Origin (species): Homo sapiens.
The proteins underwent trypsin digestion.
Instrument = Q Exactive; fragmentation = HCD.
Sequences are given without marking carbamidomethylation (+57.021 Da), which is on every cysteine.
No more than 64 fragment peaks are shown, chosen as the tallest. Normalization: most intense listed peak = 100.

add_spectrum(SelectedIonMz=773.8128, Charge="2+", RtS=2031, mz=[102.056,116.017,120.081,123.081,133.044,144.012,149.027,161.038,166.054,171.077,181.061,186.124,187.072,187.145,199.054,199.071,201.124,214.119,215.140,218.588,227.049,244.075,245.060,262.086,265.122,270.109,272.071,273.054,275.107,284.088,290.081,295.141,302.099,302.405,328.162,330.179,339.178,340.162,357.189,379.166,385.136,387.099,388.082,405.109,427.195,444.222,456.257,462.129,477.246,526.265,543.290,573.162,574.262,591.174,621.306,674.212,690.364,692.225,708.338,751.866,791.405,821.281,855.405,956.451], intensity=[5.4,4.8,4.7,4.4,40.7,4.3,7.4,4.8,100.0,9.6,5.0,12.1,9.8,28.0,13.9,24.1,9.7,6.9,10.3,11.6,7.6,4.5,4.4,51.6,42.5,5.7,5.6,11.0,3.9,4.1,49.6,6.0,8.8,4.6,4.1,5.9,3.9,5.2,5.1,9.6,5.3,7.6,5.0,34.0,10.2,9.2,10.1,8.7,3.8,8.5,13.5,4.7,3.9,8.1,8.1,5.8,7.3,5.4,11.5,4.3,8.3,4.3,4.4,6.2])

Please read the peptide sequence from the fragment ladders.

The precursor ion at m/z 773.8128 carries charge 2+, so its neutral mass is 1545.611 Da.

The y-ion series, read from the C-terminus, with a start of 19.018 (water plus a proton):
y1 166.054: +147.036 = M(+15.99)
y2 265.122: +99.068 = V
y3 379.166: +114.044 = N
y? 621.306: +242.140 = a gap that fits E + L/I, or K + N (order open)
y? 708.338: +87.032 = S
y? 855.405: +147.067 = F
y? 956.451: +101.046 = T
From the final y ion to the full peptide (MH+): 590.17 = residues left unassigned

The b-ion series, read from the N-terminus, with a start of 1.007 (one proton):
b2 290.081: +289.074 = a gap that fits C(+57.02) + E (order open)
b3 405.109: +115.028 = D
b4 462.129: +57.020 = G
b5 591.174: +129.045 = E
b6 692.225: +101.051 = T

Sequence with mass gaps: {289.074}DGETFS{242.140}NVM[Oxidation].

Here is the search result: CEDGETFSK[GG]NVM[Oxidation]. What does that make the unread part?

289.074 = C[Carbamidomethyl]E (calculated 289.073)
242.140 = K[GG] (calculated 242.138)
Total: 1545.608 Da calculated, 1545.611 Da from the precursor.

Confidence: near certain
Annotated peaks:
y1 166.054
a2 262.086
b2 290.081
y2 265.122
a1 133.044
b3 405.109
internal-SK[GG]NV 543.290
internal-NV-CO 186.124
y5 708.338
internal-K[GG]NV 456.257
internal-GE 187.072
y2-CH4SO 201.124
y3 379.166
internal-SK[GG]N 444.222
internal-EDG 302.099
b4 462.129
y6-CH4SO 791.405
y4 621.306
b5 591.174
b3-H2O 387.099
internal-NV 214.119
y7 956.451
internal-SK[GG] 330.179
b6-H2O 674.212
b2-H2O 272.071
immonium E 102.056
b6 692.225
internal-K[GG]N 357.189
b5-H2O 573.162
immonium F 120.081
y6 855.405
b7-H2O 821.281
internal-EDG-H2O 284.088
internal-FSK[GG] 477.246